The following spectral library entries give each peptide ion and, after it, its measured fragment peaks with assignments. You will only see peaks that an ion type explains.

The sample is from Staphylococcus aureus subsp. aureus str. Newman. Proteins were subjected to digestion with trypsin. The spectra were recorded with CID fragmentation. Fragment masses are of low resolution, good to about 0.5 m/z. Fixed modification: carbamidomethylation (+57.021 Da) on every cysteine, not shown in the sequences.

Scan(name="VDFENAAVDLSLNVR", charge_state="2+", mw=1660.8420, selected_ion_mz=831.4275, MZ=np.array([388.32,501.32,570.39,588.30,605.29,658.46,659.37,676.39,701.52,702.52,724.59,729.42,730.36,731.52,747.41,748.52,816.51,817.51,822.68,846.47,915.60,916.58,943.46,961.54,986.62,987.63,1046.59,1057.69,1058.69,1074.60,1075.58,1171.83,1172.68]), RelativeIntensity=np.array([0.097,0.112,0.043,0.321,0.054,0.043,0.070,0.135,0.136,0.076,0.072,0.049,0.165,0.079,0.146,0.053,1.000,0.219,0.175,0.061,0.316,0.168,0.048,0.084,0.394,0.234,0.681,0.157,0.085,0.108,0.053,0.086,0.045]), ion=["y3","y4","y5-H2O","b5-NH3 or y5","b5","b6-H2O","b6-NH3","b6","y6","y6 isotope","y13++","b7-H2O","b7-NH3","b7-NH3 isotope","b7","b7 isotope","y7","y7 isotope","parent-H2O++","b8","y8","y8 isotope","b9-H2O","b9","y9","y9 isotope","a10","y10","y10 isotope","b10","b10 isotope","y11","y11 isotope"])
Estimated confidence: 0.99

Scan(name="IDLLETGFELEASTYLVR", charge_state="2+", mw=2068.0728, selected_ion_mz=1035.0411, MZ=np.array([550.38,651.44,738.47,808.24,809.36,889.50,938.54,1018.55,1051.56,1113.70,1131.49,1260.56,1327.64,1384.70,1485.79,1614.92]), RelativeIntensity=np.array([0.227,0.320,0.586,0.210,1.000,0.372,0.802,0.215,0.570,0.234,0.284,0.239,0.199,0.709,0.473,0.343]), ion=["y4","y5","y6","y14++","y7","b8","y8","b9","y9","b10-H2O","b10","b11","y11","y12","y13","y14"])
Estimated confidence: 0.99

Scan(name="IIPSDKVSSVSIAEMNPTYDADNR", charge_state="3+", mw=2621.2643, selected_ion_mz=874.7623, MZ=np.array([557.48,590.44,714.03,735.54,753.60,779.61,793.69,836.54,848.68,854.35,933.54,951.52,952.38,1026.86,1065.58,1066.52,1074.63,1167.58,1196.79,1197.68,1198.64,1226.85]), RelativeIntensity=np.array([0.073,0.125,0.177,0.120,0.208,0.067,0.383,0.285,0.108,0.182,0.082,1.000,0.081,0.152,0.485,0.086,0.119,0.070,0.094,0.069,0.540,0.088]), ion=["b11++","y5","b14++","b7-H2O or y6-H2O","b7 or y6","b15++","y22-H2O+++","b16++ or y7-H2O","y15++","y7","y8-H2O","y8","y8 isotope","b10","y9","y9 isotope","b20++","b22++","y10","y10 isotope","y22++","b12"])
Estimated confidence: 0.99